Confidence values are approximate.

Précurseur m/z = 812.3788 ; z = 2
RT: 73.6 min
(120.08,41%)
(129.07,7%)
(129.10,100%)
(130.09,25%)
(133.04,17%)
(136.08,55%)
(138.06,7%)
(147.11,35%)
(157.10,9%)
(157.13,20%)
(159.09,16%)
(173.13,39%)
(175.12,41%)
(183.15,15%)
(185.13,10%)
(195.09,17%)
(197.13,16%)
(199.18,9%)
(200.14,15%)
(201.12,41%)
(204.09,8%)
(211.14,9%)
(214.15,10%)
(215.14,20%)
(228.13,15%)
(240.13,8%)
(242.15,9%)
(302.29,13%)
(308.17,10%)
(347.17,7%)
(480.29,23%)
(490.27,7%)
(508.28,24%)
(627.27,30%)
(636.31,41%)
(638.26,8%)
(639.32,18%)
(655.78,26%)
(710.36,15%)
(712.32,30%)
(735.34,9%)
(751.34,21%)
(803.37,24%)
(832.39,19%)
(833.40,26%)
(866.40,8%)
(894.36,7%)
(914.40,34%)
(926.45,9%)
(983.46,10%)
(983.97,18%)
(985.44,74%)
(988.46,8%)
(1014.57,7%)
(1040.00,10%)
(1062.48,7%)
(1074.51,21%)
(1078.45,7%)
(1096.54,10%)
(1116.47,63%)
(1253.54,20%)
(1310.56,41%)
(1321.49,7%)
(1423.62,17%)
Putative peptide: SIIGHMAYDSTSWR
Confidence: 90%
PTMs: none
Elemental formula: C71H106N20O22S
Calculated mass: 1622.7511 Da
Precursor mass error: -5.0 ppm
Share of listed intensity explained: 55%
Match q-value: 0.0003
Neutral mass: 1622.743 Da
Order not fixed by the main ion series: S1-I2, S10-W13
Matched peaks:
* 175.12 = y1
* 636.31 = y5
* 751.34 = y6
* 914.40 = y7
* 985.44 = y8
* 1116.47 = y9
* 1253.54 = y10
* 627.27 = y10^2
* 1310.56 = y11
* 655.78 = y11^2
* 1423.62 = y12
* 712.32 = y12^2
* 201.12 = b2
* 508.28 = b5
* 639.32 = b6
* 710.36 = b7
* 988.46 = b9
* 490.27 = b5-18
* 173.13 = a2
* 480.29 = a5
* 803.37 = prec-18^2
* 195.09 = int(GH)
* 308.17 = int(IGH)
* 136.08 = Y immonium
* 159.09 = W immonium

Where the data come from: The digestion used trypsin.